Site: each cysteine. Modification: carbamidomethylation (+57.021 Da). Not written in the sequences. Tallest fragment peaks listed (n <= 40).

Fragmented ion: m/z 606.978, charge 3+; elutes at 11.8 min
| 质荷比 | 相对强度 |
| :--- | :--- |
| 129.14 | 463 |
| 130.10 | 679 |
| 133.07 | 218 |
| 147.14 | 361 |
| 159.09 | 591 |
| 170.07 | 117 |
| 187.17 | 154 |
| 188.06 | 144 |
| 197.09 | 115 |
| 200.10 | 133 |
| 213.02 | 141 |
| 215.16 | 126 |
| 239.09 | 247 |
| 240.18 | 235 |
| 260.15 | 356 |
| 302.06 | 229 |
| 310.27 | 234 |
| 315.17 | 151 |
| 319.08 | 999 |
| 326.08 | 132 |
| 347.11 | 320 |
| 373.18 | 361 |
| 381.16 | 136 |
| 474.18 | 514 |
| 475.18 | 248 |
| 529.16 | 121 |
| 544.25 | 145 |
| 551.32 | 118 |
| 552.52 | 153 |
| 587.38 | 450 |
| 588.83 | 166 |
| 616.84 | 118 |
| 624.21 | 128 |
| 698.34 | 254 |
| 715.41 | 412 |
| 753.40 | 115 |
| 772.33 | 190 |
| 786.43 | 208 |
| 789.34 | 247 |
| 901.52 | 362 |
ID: CWQKWEDAQITLLK (prob. 99%)
Mods: only the fixed ones
Calculated monoisotopic mass: 1817.9134 Da
Stretches of unproven order: C1-W2, Q3-K4
Peak labels:
- y_1-H2O+, 129.14
- y_1-NH3+, 130.10
- a_1+, 133.07
- y_1+, 147.14
- imm W, 159.09
- y_3++, 187.17
- y_2+, 260.15
- b_4++, 302.06
- a_2+, 319.08
- b_2+, 347.11
- y_3+, 373.18
- y_4+, 474.18
- y_5+, 587.38
- b_9++, 616.84
- y_6-NH3+, 698.34
- y_6+, 715.41
- b_5-NH3+, 772.33
- y_7+, 786.43
- b_5+, 789.34
- y_8+, 901.52

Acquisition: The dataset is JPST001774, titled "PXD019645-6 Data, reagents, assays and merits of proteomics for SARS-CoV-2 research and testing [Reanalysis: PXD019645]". Proteins were digested with trypsin. Instrument = Orbitrap Fusion Lumos. Fragments were measured at unit resolution, so match them within 0.5 m/z.